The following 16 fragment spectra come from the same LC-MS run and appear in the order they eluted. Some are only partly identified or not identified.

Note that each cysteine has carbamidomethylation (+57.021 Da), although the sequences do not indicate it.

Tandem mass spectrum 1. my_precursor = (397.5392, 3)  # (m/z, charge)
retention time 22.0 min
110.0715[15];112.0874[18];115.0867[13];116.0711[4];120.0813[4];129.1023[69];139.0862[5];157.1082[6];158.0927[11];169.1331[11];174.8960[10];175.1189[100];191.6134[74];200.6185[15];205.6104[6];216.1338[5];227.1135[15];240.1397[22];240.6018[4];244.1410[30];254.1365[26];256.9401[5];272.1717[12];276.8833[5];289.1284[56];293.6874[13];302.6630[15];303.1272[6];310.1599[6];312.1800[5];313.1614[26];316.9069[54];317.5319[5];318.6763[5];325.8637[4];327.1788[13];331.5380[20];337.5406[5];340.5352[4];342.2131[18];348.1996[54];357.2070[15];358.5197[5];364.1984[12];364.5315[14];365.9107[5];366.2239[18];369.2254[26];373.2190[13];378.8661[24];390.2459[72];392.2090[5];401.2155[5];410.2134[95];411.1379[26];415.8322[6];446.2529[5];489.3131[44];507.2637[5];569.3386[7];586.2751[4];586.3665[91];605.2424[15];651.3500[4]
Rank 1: SRS(ph)PPPVSKR - 99%
Protein: Serine/arginine-rich splicing factor 2 (SRSF2, Q01130)
Position in protein: 189-198
Taxon: Homo sapiens
Peaks accounted for: 175.12 y_1, 410.21 b_4-H3PO4, 586.37 y_5, 390.25 y_3, 489.31 y_4, 244.14 b_2, 313.16 b_3-H3PO4, 411.14 b_3, 254.14 b_5-H3PO4^2, 342.21 y_6^2, 112.09 R-NH3 immonium, 302.66 b_6-H3PO4^2, 605.24 b_5, 227.11 b_2-NH3, 293.69 y_5^2, 373.22 y_3-NH3, 158.09 y_1-NH3, 569.34 y_5-NH3, 205.61 b_4-H3PO4^2, 157.11 y_1-H2O, 303.13 b_5^2, 216.13 SK internal, 507.26 b_5-H3PO4

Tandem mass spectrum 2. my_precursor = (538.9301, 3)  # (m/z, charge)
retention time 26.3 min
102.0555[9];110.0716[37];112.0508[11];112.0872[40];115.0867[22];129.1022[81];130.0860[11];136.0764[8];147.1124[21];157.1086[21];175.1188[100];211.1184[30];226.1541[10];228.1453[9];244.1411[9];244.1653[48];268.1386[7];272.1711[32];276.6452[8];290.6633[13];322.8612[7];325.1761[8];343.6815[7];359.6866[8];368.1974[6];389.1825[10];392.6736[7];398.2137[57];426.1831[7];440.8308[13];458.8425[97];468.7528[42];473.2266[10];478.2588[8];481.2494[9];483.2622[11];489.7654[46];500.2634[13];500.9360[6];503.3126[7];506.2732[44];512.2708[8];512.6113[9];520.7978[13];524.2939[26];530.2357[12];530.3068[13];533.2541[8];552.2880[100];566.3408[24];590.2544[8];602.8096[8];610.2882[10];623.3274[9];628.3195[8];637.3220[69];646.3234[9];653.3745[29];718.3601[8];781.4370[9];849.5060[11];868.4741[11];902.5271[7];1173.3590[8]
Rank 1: RSPGPGPSQSPRS(ph)PK - 99%
Protein: Calmodulin-regulated spectrin-associated protein 3 (CAMSAP3, Q9P1Y5)
Position in protein: 768-782
Taxon: Homo sapiens
Peaks accounted for: 552.29 b_6, 129.10 y_1-H2O, 637.32 b_13-H3PO4^2, 398.21 b_4, 244.17 y_2, 506.27 p-H3PO4^3, 112.09 R-NH3 immonium, 653.37 y_6-H3PO4, 524.29 a_6, 566.34 y_5-H3PO4, 147.11 y_1, 130.09 y_1-NH3, 483.26 y_9-H3PO4^2, 226.15 y_2-H2O, 244.14 b_2, 781.44 y_7-H3PO4, 602.81 b_12^2, 325.18 b_7^2, 533.25 p-NH3^3, 718.36 b_8-H2O, 276.65 b_6^2, 359.69 b_8-H2O^2, 268.14 b_6-NH3^2

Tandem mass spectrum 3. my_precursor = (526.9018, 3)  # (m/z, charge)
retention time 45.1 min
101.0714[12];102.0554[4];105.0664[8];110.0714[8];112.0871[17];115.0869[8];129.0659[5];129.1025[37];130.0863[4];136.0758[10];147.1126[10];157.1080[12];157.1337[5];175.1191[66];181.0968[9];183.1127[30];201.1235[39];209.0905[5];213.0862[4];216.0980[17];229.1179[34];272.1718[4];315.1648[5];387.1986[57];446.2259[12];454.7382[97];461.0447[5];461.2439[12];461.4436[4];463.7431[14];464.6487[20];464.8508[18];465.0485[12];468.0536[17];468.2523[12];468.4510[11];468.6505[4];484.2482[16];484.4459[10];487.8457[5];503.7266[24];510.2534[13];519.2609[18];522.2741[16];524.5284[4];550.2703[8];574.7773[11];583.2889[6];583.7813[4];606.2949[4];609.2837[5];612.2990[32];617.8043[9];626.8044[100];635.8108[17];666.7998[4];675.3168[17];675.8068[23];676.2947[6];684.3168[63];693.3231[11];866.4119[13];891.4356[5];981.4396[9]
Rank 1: LDSQEPGRQT(ph)PDR - 98%
Protein: Uncharacterized protein CXorf38 (CXorf38, Q8TB03)
Position in protein: 305-317
Taxon: Homo sapiens
Peaks accounted for: 626.80 y_11-H3PO4^2, 454.74 y_8-H3PO4^2, 175.12 y_1, 684.32 y_12-H3PO4^2, 387.20 y_3, 201.12 a_2, 229.12 b_2, 503.73 y_8^2, 519.26 y_9-H3PO4^2, 112.09 R-NH3 immonium, 216.10 SQ internal, 101.07 Q immonium, 157.11 y_1-H2O, 583.29 y_10-H3PO4^2, 213.09 PD internal, 102.06 E immonium

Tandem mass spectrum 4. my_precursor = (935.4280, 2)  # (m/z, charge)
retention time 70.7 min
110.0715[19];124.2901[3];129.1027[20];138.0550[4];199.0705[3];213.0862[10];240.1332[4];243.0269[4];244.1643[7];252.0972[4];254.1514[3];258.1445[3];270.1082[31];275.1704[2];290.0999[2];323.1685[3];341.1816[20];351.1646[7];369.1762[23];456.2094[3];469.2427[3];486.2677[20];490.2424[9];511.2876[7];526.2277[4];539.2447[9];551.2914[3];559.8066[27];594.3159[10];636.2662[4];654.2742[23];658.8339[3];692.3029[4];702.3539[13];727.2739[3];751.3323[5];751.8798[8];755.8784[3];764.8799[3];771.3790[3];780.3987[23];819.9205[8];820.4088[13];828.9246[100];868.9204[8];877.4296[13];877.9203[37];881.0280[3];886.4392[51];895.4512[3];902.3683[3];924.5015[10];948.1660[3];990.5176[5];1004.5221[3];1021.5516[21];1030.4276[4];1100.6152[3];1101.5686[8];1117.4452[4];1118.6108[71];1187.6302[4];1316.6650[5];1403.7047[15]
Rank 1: DPGVSES(ph)PPPGRQPNQK - 99%
Protein: Pro-interleukin-16 (IL16, Q14005)
Position in protein: 916-932
Taxon: Homo sapiens
Peaks accounted for: 828.92 y_16-H3PO4^2, 1118.61 y_10, 886.44 p-H3PO4^2, 877.92 y_16^2, 270.11 b_3, 559.81 y_10^2, 780.40 y_15-H3PO4^2, 369.18 b_4, 654.27 b_7-H3PO4, 1021.55 y_9, 341.18 a_4, 486.27 y_4, 129.10 y_1-H2O, 1403.70 y_13-H3PO4, 702.35 y_13-H3PO4^2, 213.09 b_2, 594.32 y_11-H3PO4^2, 924.50 y_8, 1101.57 y_10-NH3, 751.88 y_14-H3PO4^2, 351.16 b_4-H2O, 1316.67 y_12-H3PO4, 252.10 b_3-H2O, 1187.63 y_11-H3PO4, 658.83 y_12-H3PO4^2, 551.29 y_10-NH3^2, 1004.52 y_9-NH3, 456.21 b_5, 258.14 y_2-NH3, 254.15 PGV internal, 469.24 y_4-NH3, 275.17 y_2

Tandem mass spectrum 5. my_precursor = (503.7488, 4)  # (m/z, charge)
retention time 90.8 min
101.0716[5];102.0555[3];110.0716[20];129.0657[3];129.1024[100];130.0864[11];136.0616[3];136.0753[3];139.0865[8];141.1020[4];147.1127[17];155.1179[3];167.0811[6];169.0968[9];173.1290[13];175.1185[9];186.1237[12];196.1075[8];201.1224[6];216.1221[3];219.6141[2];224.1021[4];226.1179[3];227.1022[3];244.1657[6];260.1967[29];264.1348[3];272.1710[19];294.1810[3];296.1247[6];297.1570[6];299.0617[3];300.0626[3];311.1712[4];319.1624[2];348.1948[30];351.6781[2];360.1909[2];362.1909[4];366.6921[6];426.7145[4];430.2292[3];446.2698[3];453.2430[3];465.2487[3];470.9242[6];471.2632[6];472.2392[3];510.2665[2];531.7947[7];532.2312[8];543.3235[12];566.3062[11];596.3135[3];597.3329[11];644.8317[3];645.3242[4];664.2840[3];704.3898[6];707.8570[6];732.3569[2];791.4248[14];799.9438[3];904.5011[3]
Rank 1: GKGGVTGS(ph)PEASISGSKGDLK - 98%
Protein: Neuroblast differentiation-associated protein AHNAK (AHNAK, Q09666)
Position in protein: 5724-5744
Taxon: Homo sapiens
Peaks accounted for: 129.10 y_1-H2O, 260.20 y_2, 147.11 y_1, 791.42 y_8, 186.12 b_2, 130.09 y_1-NH3, 169.10 b_2-NH3, 531.79 y_11^2, 707.86 y_15-H3PO4^2, 704.39 y_7, 426.71 b_10-H3PO4^2, 362.19 b_9-H3PO4^2, 596.31 y_12^2, 102.06 E immonium, 904.50 y_9, 430.23 y_13^3, 226.12 b_3-NH3

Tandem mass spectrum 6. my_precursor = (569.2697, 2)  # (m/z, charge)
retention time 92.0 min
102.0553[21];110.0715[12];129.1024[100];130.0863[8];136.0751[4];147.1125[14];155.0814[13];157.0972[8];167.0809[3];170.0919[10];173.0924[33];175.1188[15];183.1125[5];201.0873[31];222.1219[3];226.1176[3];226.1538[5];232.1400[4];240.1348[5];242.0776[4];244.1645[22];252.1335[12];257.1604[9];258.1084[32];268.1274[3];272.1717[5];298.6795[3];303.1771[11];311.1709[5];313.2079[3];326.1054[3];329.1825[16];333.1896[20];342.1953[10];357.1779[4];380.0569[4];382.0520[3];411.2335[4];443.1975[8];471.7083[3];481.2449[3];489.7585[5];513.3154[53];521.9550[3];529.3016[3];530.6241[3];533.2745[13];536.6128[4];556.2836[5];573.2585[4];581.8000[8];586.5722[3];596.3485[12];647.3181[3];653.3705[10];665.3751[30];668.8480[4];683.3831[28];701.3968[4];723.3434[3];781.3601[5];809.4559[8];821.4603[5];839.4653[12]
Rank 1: AEGVST(ph)PLAGR - 98%
Protein: Protein PML (PML, P29590)
Position in protein: 862-872
Taxon: Homo sapiens
Peaks accounted for: 513.32 y_5, 173.09 a_2, 258.11 b_3, 201.09 b_2, 683.38 y_7-H3PO4, 102.06 E immonium, 329.18 a_4, 175.12 y_1, 839.47 y_9-H3PO4, 596.35 y_6-H3PO4, 303.18 y_3, 342.20 y_7-H3PO4^2, 257.16 y_5^2, 781.36 y_7, 232.14 y_2, 357.18 b_4, 298.68 y_6-H3PO4^2

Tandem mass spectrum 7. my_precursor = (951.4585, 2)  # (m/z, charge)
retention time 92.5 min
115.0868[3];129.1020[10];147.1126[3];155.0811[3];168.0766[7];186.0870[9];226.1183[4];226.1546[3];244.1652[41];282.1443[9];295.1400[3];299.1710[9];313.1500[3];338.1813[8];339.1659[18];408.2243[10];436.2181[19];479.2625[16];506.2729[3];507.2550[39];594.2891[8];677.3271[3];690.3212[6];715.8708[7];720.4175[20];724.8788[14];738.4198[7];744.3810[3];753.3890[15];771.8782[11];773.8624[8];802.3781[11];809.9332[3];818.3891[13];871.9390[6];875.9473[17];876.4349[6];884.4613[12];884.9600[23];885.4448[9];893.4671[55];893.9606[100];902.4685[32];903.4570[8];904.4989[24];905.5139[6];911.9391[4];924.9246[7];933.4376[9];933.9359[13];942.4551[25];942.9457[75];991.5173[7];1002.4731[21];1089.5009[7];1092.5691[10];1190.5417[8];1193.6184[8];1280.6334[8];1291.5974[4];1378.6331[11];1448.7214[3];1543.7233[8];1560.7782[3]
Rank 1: QGLGPASTTSPSPGPRS(ph)PK - 98%
Protein: Rho GTPase-activating protein 4 (ARHGAP4, P98171)
Position in protein: 890-908
Taxon: Homo sapiens
Peaks accounted for: 942.95 p-NH3^2, 244.17 y_2, 507.26 b_6-NH3, 902.47 p-H3PO4^2, 942.46 p-H2O^2, 904.50 y_9-H3PO4, 1002.47 y_9, 720.42 y_7-H3PO4, 436.22 b_5-NH3, 339.17 b_4-NH3, 753.39 y_16-H3PO4^2, 724.88 y_15-H3PO4^2, 818.39 y_7, 802.38 y_16^2, 1378.63 y_13, 129.10 y_1-H2O, 1092.57 y_11-H3PO4, 282.14 b_3-NH3, 299.17 b_3, 186.09 b_2, 773.86 y_15^2, 594.29 b_7-NH3, 1193.62 y_12-H3PO4, 338.18 b_4-H2O, 1190.54 y_11, 1089.50 y_10, 168.08 b_2-H2O, 1291.60 y_12, 226.12 GPA internal, 147.11 y_1, 226.15 y_2-H2O, 155.08 GP internal, 506.27 b_6-H2O, 313.15 GPAS internal, 1560.78 b_17-H3PO4, 809.93 y_17-H3PO4^2

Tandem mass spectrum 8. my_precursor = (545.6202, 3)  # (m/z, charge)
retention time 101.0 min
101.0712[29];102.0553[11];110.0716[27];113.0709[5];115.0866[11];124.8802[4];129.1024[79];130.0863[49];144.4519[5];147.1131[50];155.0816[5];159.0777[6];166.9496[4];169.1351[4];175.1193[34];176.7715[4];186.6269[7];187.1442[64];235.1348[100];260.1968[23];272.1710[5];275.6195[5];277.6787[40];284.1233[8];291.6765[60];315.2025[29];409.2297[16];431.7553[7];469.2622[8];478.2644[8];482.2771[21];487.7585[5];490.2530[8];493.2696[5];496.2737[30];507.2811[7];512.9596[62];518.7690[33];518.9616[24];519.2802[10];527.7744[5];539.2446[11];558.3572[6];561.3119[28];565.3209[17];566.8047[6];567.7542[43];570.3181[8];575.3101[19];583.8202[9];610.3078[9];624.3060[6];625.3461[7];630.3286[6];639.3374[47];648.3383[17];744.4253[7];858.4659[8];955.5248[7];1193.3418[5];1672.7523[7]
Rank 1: RRSS(ph)LPNGEGLQLK - 65%; or RRS(ph)SLPNGEGLQLK - 30%
The site of the modification is ambiguous.
Protein: Protein phosphatase 1H (PPM1H, Q9ULR3)
Position in protein: 121-134
Taxon: Homo sapiens
Peaks accounted for (top candidate): 235.13 b_4-H3PO4^2, 129.10 y_1-H2O, 512.96 p-H3PO4^3, 291.68 b_5-H3PO4^2, 147.11 y_1, 130.09 y_1-NH3, 639.34 b_12-H3PO4^2, 567.75 b_10^2, 518.77 b_10-H3PO4^2, 101.07 Q immonium, 260.20 y_2, 575.31 b_11-H3PO4^2, 102.06 E immonium, 539.24 b_9^2, 858.47 y_8, 490.25 b_9-H3PO4^2, 284.12 b_4^2, 478.26 y_9^2, 469.26 b_4-H3PO4, 744.43 y_7, 955.52 y_9, 558.36 y_5, 624.31 b_11^2

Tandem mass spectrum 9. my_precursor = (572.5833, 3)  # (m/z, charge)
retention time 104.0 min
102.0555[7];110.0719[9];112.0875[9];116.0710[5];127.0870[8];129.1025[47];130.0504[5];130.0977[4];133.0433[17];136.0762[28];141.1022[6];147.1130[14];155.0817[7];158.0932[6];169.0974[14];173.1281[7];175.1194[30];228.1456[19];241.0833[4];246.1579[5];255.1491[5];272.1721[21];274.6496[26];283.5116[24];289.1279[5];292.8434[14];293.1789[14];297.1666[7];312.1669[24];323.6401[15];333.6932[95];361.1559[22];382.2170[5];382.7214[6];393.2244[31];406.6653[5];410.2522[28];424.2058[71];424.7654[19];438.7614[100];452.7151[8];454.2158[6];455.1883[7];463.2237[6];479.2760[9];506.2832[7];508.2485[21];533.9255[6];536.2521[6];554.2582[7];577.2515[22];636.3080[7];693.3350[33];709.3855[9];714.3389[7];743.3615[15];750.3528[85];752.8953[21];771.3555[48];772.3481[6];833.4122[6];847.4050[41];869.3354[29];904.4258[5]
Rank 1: RAS(ph)LSCGGPGGQDFAR - 98%
Protein: HMG box-containing protein 1 (HBP1, O60381)
Position in protein: 378-393
Taxon: Homo sapiens
Peaks accounted for: 750.35 y_7, 424.21 y_8^2, 771.36 b_8-H3PO4, 847.41 y_8, 693.34 y_6, 393.22 y_3, 175.12 y_1, 869.34 b_8, 410.25 b_4-H3PO4, 577.25 b_5-H2O, 361.16 LSC internal, 508.25 y_4, 228.15 b_2, 133.04 C(cam) immonium, 112.09 R-NH3 immonium, 127.09 GP-CO internal, 452.72 y_9^2, 155.08 GP internal, 297.17 b_3-H3PO4, 455.19 PGGQD internal, 636.31 y_5, 714.34 b_7-H3PO4, 463.22 b_10-H3PO4^2, 158.09 y_1-NH3, 289.13 b_5-H2O^2, 904.43 y_9, 246.16 y_2, 406.67 b_7^2

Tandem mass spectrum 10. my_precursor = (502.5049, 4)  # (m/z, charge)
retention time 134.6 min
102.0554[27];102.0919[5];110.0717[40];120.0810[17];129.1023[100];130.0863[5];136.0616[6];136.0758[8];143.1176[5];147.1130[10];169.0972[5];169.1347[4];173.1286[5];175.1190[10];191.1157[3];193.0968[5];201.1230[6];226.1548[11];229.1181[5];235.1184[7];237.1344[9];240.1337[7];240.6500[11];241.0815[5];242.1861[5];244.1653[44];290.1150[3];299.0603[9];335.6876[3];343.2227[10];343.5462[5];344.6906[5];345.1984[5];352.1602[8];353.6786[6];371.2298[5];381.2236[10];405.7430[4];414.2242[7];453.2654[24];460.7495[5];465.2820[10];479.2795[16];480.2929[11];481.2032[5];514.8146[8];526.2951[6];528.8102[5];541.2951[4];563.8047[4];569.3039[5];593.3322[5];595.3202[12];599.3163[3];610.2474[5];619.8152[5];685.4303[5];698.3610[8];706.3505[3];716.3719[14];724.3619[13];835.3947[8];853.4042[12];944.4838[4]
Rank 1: LKETRIS(ph)FVEEDVHPK - 75%; or LKET(ph)RISFVEEDVHPK - 20%
The site of the modification is ambiguous.
Protein: Protein ELYS (AHCTF1, Q8WYP5)
Position in protein: 1226-1241
Taxon: Homo sapiens
Peaks accounted for (top candidate): 129.10 y_1-H2O, 244.17 y_2, 110.07 H immonium, 102.06 E immonium, 120.08 F immonium, 479.28 b_8-H3PO4^2, 724.36 y_6, 595.32 y_5, 853.40 y_7, 480.29 y_4, 226.15 y_2-H2O, 240.65 y_4^2, 147.11 y_1, 381.22 y_3, 835.39 y_7-H2O, 352.16 DVH internal, 353.68 y_6-H2O^2, 528.81 b_9-H3PO4^2, 242.19 b_2, 593.33 b_10-H3PO4^2, 130.09 y_1-NH3, 371.23 b_3, 481.20 EDVH internal, 405.74 b_7-H3PO4^2, 191.12 y_3^2, 706.35 y_6-H2O

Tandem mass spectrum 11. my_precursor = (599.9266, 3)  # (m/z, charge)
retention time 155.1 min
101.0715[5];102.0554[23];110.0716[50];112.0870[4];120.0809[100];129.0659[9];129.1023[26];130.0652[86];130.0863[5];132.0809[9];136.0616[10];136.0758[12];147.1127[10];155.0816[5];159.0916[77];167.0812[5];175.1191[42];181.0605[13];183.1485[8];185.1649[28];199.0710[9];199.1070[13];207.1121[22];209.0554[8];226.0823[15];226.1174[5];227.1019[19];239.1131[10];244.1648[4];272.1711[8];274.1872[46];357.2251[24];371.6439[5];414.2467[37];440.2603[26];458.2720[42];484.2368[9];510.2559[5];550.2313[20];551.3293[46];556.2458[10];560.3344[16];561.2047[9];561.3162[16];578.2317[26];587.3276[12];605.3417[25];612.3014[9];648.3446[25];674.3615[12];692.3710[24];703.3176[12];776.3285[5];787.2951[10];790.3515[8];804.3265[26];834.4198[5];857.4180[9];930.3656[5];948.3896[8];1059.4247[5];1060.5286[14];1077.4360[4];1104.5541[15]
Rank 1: ENNTHPEWSFTT(ph)VR - 95%
Protein: Serine/threonine-protein kinase 26 (STK26, Q9P289)
Position in protein: 317-330
Taxon: Homo sapiens
Peaks accounted for: 120.08 F immonium, 159.09 W immonium, 110.07 H immonium, 274.19 y_2, 458.27 y_4-H3PO4, 175.12 y_1, 578.23 b_5-H2O, 804.33 b_7-H2O, 605.34 y_5-H3PO4, 692.37 y_6-H3PO4, 357.23 y_3-H3PO4, 102.06 a_1, 550.23 EWSF internal, 227.10 PE internal, 226.08 b_2-H2O, 1104.55 y_9-H3PO4, 199.11 PE-CO internal, 703.32 y_5, 556.25 y_4, 239.11 TH internal, 790.35 y_6, 1077.44 b_9-H2O, 112.09 R-NH3 immonium

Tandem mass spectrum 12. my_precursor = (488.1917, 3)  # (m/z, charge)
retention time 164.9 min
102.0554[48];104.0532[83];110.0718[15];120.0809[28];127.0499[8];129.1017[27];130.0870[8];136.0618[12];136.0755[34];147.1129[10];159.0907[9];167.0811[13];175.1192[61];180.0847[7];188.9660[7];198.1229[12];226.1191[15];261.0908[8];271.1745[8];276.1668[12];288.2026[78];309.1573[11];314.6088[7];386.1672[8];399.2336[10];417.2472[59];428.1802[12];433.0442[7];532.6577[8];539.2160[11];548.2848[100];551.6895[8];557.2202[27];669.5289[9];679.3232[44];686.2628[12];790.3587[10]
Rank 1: GS(ph)VSDEEMMELR - 80%; or GSVS(ph)DEEMMELR - 15%
The site of the modification is ambiguous.
Protein: Plastin-2 (LCP1, P13796)
Position in protein: 4-15
Taxon: Homo sapiens
Peaks accounted for (top candidate): 548.28 y_4, 104.05 M immonium, 288.20 y_2, 175.12 y_1, 417.25 y_3, 102.06 E immonium, 679.32 y_5, 557.22 b_6-H3PO4, 226.12 b_3-H3PO4, 428.18 b_5-H3PO4, 686.26 b_7-H3PO4, 790.36 y_6-H2O, 399.23 y_3-H2O, 261.09 EM internal, 271.17 y_2-NH3, 127.05 b_2-H3PO4

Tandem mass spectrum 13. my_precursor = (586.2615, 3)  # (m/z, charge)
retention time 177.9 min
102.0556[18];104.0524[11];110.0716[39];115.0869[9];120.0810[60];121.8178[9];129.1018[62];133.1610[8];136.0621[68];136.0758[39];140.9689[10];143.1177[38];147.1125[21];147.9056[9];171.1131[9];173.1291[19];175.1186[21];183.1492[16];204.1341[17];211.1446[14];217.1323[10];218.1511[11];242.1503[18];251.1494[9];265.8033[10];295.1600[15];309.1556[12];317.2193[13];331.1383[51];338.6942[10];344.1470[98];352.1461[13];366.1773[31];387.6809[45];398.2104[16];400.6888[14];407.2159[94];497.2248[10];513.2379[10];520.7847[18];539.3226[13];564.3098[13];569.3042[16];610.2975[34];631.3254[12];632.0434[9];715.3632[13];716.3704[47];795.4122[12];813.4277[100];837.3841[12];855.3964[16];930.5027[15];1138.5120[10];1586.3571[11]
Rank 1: IPAS(ph)QTS(ph)VPFDHLGK - 45%; or IPAS(ph)QT(ph)SVPFDHLGK - 40%; or IPASQT(ph)S(ph)VPFDHLGK - 15%
The site of the modification is ambiguous.
Protein: Casein kinase I isoform epsilon (CSNK1E, P49674)
Position in protein: 402-416
Taxon: Homo sapiens
Peaks accounted for (top candidate): 813.43 y_7, 407.22 y_7^2, 129.10 y_1-H2O, 120.08 F immonium, 716.37 y_6, 110.07 H immonium, 610.30 PFDHL internal, 366.18 DHL internal, 147.11 y_1, 204.13 y_2, 398.21 y_7-H2O^2, 183.15 a_2, 569.30 y_5, 211.14 b_2, 317.22 y_3, 795.41 y_7-H2O

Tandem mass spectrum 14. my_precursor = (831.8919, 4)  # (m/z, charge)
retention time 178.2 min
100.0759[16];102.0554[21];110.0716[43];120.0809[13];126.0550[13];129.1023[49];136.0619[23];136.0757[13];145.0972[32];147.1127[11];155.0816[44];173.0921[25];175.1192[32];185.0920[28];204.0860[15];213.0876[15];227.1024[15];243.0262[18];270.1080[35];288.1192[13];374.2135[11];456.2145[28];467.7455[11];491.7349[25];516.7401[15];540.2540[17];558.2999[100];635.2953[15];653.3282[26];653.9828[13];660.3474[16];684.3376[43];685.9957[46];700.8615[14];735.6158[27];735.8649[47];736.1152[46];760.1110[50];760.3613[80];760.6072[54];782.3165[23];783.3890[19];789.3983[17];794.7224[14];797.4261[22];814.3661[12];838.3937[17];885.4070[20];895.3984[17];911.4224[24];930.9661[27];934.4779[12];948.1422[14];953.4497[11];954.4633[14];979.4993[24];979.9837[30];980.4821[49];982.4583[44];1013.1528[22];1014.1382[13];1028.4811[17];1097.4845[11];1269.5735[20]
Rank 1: ATDPPESTRQDAPPWGSGVELTHLGS(ph)PSAQR - 90%
Protein: PH and SEC7 domain-containing protein 4 (PSD4, Q8NDX1)
Position in protein: 93-123
Taxon: Homo sapiens
Peaks accounted for: 558.30 y_5, 760.36 y_28^4+i, 760.61 y_28^4+2i, 760.11 y_28^4, 686.00 y_19^3, 155.08 b_2-H2O, 110.07 H immonium, 684.34 y_7-H3PO4, 270.11 b_3-H2O, 175.12 y_1, 145.10 a_2, 185.09 PS internal, 930.97 y_18-H3PO4^2, 173.09 b_2, 979.50 y_19-H3PO4^2, 782.32 y_7, 797.43 y_8-H3PO4, 1013.15 y_28^3, 102.06 E immonium, 1269.57 b_12, 789.40 y_16-H3PO4^2, 1028.48 y_19^2, 540.25 y_15^3, 895.40 y_8, 838.39 y_16^2, 227.10 PE internal, 635.30 b_12^2, 213.09 DP internal, 516.74 y_9^2, 288.12 b_3, 934.48 y_9-H3PO4, 374.21 y_3, 467.75 y_9-H3PO4^2

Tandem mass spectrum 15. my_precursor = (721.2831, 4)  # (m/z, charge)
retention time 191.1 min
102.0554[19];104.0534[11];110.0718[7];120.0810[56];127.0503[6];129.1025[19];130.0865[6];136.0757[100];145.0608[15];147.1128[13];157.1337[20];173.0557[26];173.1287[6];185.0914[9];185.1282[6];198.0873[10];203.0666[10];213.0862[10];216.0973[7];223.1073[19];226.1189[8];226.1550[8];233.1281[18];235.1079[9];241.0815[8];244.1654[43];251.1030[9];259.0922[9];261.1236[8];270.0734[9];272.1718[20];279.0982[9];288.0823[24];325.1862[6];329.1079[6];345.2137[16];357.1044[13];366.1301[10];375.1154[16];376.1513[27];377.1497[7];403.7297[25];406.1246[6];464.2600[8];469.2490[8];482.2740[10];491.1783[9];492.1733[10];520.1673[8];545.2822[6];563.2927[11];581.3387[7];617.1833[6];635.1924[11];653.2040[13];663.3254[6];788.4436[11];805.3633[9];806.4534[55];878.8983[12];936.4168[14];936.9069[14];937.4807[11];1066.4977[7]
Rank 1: DGDSYDPYDFS(ph)DTEEEMPQVHTPK - 70%; or DGDSYDPYDFSDT(ph)EEEMPQVHTPK - 30%
The site of the modification is ambiguous.
Protein: DNA replication licensing factor MCM3 (MCM3, P25205)
Position in protein: 701-724
Taxon: Homo sapiens
Peaks accounted for (top candidate): 136.08 Y immonium, 120.08 F immonium, 806.45 y_7, 244.17 y_2, 376.15 YDP internal, 173.06 b_2, 403.73 y_7^2, 288.08 b_3, 223.11 SY-CO internal, 129.10 y_1-H2O, 102.06 E immonium, 233.13 y_4-NH3^2, 345.21 y_3, 375.12 b_4, 145.06 a_2, 936.42 y_16-H3PO4^2, 653.20 b_6, 357.10 b_4-H2O, 147.11 y_1, 878.90 y_15-H3PO4^2, 563.29 PQVHT internal, 635.19 b_6-H2O, 788.44 y_7-H2O, 104.05 M immonium, 482.27 y_4, 203.07 DS internal, 213.09 DP internal, 366.13 DSY internal, 251.10 SY internal, 279.10 YD internal, 259.09 EE internal, 270.07 b_3-H2O, 805.36 y_14-H3PO4^2, 491.18 DPYD internal, 185.09 DP-CO internal, 469.25 y_8^2, 226.16 y_2-H2O, 226.12 PQ internal, 464.26 y_4-H2O, 241.08 EE-H2O internal, 261.12 PY internal, 520.17 b_5-H2O, 581.34 y_5, 110.07 H immonium, 130.09 y_1-NH3, 325.19 PQV internal

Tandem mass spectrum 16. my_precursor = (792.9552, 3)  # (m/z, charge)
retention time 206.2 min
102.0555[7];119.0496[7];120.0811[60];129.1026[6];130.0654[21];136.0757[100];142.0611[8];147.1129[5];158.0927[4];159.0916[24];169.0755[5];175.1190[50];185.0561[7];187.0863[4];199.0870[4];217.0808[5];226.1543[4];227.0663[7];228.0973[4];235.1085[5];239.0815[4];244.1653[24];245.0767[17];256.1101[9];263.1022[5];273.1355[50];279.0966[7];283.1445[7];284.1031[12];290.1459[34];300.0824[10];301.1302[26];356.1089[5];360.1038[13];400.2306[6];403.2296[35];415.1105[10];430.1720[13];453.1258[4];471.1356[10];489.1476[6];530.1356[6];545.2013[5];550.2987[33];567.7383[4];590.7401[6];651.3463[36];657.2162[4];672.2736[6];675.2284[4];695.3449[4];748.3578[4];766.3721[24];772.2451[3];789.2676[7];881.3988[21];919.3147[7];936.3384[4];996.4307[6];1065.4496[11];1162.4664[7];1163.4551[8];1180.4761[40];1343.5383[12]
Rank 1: NWEDEDFYDS(ph)DDDTFLDR - 99%
Protein: Kanadaptin (SLC4A1AP, Q9BWU0)
Position in protein: 403-420
Taxon: Homo sapiens
Peaks accounted for: 136.08 Y immonium, 120.08 F immonium, 175.12 y_1, 273.14 a_2, 1180.48 y_10-H3PO4, 651.35 y_5, 403.23 y_3, 290.15 y_2, 550.30 y_4, 301.13 b_2, 766.37 y_6, 159.09 W immonium, 881.40 y_7, 245.08 ED internal, 360.10 DED internal, 430.17 b_3, 284.10 b_2-NH3, 1343.54 y_11-H3PO4, 1065.45 y_9-H3PO4, 227.07 ED-H2O internal, 919.31 b_7-NH3, 789.27 b_6, 102.06 E immonium, 279.10 YD internal, 996.43 y_8, 590.74 y_10-H3PO4^2, 672.27 y_11-H3PO4^2, 489.15 EDED internal, 263.10 DF internal, 235.11 DF-CO internal, 217.08 DT internal, 545.20 b_4, 936.34 b_7, 748.36 y_6-H2O, 657.22 b_5-NH3, 158.09 y_1-NH3, 772.25 b_6-NH3

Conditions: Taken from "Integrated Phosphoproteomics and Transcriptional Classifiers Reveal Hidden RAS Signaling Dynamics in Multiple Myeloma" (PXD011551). The sample was taken from Homo sapiens. The protein sample was treated with trypsin for digestion. Peptides were fragmented with HCD and the spectra were recorded on Q Exactive Plus.